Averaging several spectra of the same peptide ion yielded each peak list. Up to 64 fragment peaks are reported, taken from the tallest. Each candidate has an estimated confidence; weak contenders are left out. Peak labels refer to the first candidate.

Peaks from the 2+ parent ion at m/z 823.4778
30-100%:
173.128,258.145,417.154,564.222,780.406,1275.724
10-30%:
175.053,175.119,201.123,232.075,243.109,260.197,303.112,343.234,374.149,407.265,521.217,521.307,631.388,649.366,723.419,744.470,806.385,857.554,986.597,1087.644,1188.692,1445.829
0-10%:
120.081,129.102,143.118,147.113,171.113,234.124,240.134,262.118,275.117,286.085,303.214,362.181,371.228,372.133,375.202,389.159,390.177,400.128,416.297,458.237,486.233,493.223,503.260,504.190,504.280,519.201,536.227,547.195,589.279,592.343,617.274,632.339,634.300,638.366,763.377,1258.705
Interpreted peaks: a(2) 173.13 | y(1) 175.12 | b(2) 201.12 | b(3)-H2O 240.13 | b(3) 258.15 | y(2) 303.21 | a(4) 343.23 | b(4) 371.23 | y(3) 416.30 | y(5) 631.39 | y(11)^2+ 638.37 | y(13)^2+ 723.42 | y(6) 744.47 | y(7) 857.55 | y(8) 986.60 | y(9) 1087.64 | y(10) 1188.69 | y(11)-NH3 1258.71 | y(11) 1275.72 | y(13) 1445.83
Rank 1: TVGISTTELISQIKR
Certainty: 99%
Modifications: none | Molecular formula: C71H128N20O24 | Theoretical neutral mass: 1644.9410 Da | Order not fixed by the main ion series: T1-V2, S11-Q12

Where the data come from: The analysed material came from Escherichia coli. Note that fragmentation was by HCD.